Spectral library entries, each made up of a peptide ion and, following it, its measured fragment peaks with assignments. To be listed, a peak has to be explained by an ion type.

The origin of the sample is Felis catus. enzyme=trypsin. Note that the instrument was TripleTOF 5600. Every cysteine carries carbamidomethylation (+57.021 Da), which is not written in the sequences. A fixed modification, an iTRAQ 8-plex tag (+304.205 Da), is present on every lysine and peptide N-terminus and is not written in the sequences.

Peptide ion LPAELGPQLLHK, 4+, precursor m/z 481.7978
110.073:13 "imm H"
390.303:10 "a1"
418.293:100 "b1"
451.314:40 "y1"
452.282:2 "int PQLL"
515.353:2 "b2"
520.333:7 "y6^2"
558.396:2 "a3"
586.377:9 "b3"
588.375:5 "y2"
701.455:13 "y3"
715.419:15 "b4"
814.542:3 "y4"
925.566:2 "y5-17"
1096.667:11 "y7"
1209.737:3 "y8"
1320.789:2 "y9-18"
1338.807:2 "y9"
1409.818:4 "y10"
ID confidence: 99%